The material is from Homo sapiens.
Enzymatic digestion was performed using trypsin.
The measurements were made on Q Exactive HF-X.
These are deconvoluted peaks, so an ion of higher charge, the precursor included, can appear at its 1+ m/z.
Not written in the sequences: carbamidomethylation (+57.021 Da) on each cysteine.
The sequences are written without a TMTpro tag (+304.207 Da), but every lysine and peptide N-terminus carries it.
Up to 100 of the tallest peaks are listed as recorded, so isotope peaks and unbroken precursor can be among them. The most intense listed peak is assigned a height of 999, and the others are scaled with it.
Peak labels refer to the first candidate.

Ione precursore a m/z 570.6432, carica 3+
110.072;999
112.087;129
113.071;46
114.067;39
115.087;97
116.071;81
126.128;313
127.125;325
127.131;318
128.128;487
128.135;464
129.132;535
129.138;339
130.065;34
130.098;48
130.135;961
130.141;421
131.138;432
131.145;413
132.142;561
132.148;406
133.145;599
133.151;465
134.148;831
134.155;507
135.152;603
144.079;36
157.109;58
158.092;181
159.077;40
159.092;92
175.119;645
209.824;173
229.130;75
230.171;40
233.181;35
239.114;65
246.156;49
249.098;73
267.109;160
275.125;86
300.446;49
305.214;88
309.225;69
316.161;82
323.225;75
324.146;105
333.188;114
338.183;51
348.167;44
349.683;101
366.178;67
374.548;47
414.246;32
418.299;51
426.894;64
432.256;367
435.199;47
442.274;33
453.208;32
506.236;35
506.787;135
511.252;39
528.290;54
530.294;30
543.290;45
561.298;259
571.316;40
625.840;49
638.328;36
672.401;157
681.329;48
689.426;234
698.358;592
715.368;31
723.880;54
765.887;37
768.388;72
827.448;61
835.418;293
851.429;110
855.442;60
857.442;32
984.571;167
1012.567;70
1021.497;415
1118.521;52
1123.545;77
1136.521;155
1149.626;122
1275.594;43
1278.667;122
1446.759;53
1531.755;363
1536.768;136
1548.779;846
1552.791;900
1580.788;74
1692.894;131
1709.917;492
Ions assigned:
110.07,imm. H
112.09,imm. R-NH3
126.13,reporter
127.13,reporter
127.13,reporter
128.13,reporter
128.14,reporter
129.13,reporter
129.14,reporter
130.14,reporter
130.14,reporter
131.14,reporter
131.15,reporter
132.14,reporter
132.15,reporter
133.15,reporter
133.15,reporter
134.15,reporter
134.16,reporter
135.15,reporter
157.11,y1-H2O
158.09,y1-NH3
159.08,int(SA)
159.09,imm. W
175.12,y1
229.13,y2-NH3
239.11,int(HE-CO)
246.16,y2
249.10,int(HE-H2O)
267.11,int(HE)
275.13,int(HH)
305.21,cleaved tag
316.16,y3-NH3
324.15,int(WH)
333.19,y3
348.17,int(HEV-H2O)
349.68,y6++
366.18,int(HEV)
414.25,y4-H2O
418.30,b1
432.26,y4
453.21,int(HEVS)
506.79,b5++
511.25,y8++
543.29,y5-H2O
561.30,y5
672.40,b3-NH3
681.33,y6-NH3
689.43,b3
698.36,y6
723.88,b9-H2O++
835.42,y7
984.57,a5
1012.57,b5
1021.50,y8
1118.52,y9-H2O
1136.52,y9
1149.63,b6
1275.59,y10-NH3
1278.67,b7
1446.76,b9-H2O
1709.92,precursor
Proposed sequence: LRDWHHEVSAR
Conf.: 99%
Modified residues: only the fixed ones; Monoisotopic mass: 1708.9082 Da; Intensity explained: 79%; Cleavages seen: 10 of 10; Precursor neutral mass: 1708.908 Da; Stretches of unproven order: none